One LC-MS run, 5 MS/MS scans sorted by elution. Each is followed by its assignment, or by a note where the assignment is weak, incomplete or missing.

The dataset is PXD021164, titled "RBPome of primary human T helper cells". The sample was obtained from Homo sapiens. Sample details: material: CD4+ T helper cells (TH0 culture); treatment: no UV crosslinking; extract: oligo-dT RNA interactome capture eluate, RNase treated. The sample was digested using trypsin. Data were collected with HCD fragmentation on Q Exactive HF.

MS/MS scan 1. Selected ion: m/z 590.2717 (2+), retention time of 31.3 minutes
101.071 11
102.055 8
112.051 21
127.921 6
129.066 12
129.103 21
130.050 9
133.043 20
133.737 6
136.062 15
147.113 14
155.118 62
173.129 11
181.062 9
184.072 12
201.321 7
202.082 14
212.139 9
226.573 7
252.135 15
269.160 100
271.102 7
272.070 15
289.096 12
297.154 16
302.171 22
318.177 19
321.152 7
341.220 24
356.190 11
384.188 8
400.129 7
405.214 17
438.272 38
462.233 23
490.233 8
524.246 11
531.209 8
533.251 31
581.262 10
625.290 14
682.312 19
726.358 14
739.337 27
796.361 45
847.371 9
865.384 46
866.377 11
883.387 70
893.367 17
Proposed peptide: GGSIS[-18.0106]GGGYGSGGGK (confidence 0.90)
Annotation: y1-H2O (129.103); y1 (147.113); b3-H2O (184.072); b3 (202.082); b4-H2O (297.154); y4 (318.177); b5 (384.188); y5 (405.214); y6 (462.233); y13-H2O^2 (524.246); y13^2 (533.251); precursor-H2O^2 (581.262); y7 (625.290); y8 (682.312); y9 (739.337); y10 (796.361); y11-H2O (847.371); y11 (865.384)

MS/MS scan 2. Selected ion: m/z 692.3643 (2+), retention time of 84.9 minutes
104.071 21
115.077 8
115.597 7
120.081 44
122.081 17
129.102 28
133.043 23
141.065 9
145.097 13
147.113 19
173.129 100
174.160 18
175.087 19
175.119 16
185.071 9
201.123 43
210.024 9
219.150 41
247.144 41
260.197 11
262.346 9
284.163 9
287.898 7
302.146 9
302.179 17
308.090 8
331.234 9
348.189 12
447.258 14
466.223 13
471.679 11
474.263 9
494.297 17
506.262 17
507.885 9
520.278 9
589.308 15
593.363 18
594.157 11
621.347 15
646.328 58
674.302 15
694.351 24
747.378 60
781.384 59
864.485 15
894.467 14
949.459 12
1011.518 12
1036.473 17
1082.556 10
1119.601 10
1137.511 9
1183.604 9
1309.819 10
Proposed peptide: TVTAM[+15.9949]D[+57.0215]VVYALK (confidence 0.75)
Annotation: y1-H2O (129.102); y1 (147.113); a2 (173.129); b2 (201.123); y2 (260.197); b3-H2O (284.163); y3 (331.234); int YAL (348.189); int VYAL (447.258); y8-CH4SO^2 (474.263); y4 (494.297); y8^2 (506.262); y5 (593.363); y7 (864.485); y8 (1011.518); y9 (1082.556); y10-CH4SO (1119.601); y10 (1183.604)

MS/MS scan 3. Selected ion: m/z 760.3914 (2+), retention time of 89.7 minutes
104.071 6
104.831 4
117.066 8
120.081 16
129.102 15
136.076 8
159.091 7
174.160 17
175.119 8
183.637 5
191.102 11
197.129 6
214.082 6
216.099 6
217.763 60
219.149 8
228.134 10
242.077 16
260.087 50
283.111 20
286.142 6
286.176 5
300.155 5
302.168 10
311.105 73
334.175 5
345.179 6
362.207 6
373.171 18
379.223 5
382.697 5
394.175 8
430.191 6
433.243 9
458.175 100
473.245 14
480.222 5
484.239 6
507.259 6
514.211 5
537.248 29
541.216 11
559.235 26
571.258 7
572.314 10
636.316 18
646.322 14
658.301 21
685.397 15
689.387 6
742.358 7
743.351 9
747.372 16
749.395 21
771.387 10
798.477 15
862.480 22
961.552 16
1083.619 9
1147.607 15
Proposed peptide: [+57.0215]-SDIGEVILVGGM[+15.9949]TR (confidence 0.65); alternatively SD[+57.0215]IGEVILVGGM[+15.9949]TR (confidence 0.10)
Annotation for the first candidate: a1 (117.066); y1 (175.119); b2-H2O (242.077); b2 (260.087); int DIG (286.142); int IGE (300.155); a3 (345.179); b3 (373.171); b4 (430.191); y5-CH4SO (473.245); y4 (480.222); y5 (537.248); b5-H2O (541.216); b5 (559.235); y6-CH4SO (572.314); y6 (636.316); b6 (658.301); y7-CH4SO (685.397); y7 (749.395); b7 (771.387); y8-CH4SO (798.477); y8 (862.480); y9 (961.552); y11-CH4SO (1083.619); y11 (1147.607)

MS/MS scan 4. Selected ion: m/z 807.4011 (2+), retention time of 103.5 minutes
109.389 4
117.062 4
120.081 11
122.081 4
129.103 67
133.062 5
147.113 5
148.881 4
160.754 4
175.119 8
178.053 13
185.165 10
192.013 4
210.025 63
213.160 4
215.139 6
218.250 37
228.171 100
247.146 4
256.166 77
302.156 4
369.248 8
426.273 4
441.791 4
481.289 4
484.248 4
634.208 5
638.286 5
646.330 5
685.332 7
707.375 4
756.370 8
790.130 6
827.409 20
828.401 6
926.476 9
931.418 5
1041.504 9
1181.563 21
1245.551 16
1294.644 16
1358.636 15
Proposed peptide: [+57.0215]-VVIGM[+15.9949]DVAASEFFR (confidence 0.70)
Annotation: Imm-F (120.081); a1 (129.103); y1 (175.119); int VI-CO (185.165); int VI (213.160); a2 (228.171); b2 (256.166); b3 (369.248); b4 (426.273); y5 (685.332); y6 (756.370); y7 (827.409); y8 (926.476); y9 (1041.504); y11-CH4SO (1181.563); y11 (1245.551); y12-CH4SO (1294.644); y12 (1358.636)

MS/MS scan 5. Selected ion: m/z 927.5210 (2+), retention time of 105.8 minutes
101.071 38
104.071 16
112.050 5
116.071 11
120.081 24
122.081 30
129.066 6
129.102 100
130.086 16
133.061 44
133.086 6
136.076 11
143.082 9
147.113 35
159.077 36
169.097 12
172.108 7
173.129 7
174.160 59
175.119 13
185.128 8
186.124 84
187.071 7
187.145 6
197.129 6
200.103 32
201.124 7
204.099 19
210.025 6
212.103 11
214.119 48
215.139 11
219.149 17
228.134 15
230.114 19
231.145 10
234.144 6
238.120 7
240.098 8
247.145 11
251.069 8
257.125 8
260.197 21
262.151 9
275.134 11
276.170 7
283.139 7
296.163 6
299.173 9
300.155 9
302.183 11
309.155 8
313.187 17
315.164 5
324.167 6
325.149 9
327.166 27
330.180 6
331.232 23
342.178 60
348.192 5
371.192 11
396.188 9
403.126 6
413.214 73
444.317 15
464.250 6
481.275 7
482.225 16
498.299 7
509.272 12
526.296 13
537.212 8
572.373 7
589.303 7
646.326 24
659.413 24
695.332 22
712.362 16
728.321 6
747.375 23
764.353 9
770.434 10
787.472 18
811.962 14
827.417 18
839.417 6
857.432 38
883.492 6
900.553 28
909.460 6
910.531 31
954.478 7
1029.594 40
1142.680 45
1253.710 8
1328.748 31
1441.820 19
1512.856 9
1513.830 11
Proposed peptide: NVQALE[+57.0215]IELQSQLALK (confidence 0.90)
Annotation: Imm-Q (101.071); y1-H2O (129.102); y1-NH3 (130.086); y1 (147.113); int QA-CO (172.108); int AL (185.128); a2 (186.124); int QA (200.103); b2 (214.119); int VQ (228.134); y2 (260.197); int VQA (299.173); int LE[+57.0215] (300.155); int QAL (313.187); b3-H2O (324.167); b3-NH3 (325.149); y3 (331.232); b3 (342.178); int ALE[+57.0215] (371.192); b4-NH3 (396.188); b4 (413.214); y4 (444.317); b5-NH3 (509.272); b5 (526.296); y5 (572.373); y6 (659.413); b6-NH3 (695.332); b6 (712.362); y7-NH3 (770.434); y7 (787.472); y14-H2O^2 (811.962); y8 (900.553); b8 (954.478); y9 (1029.594); y10 (1142.680); y11 (1328.748); y12 (1441.820); y13 (1512.856)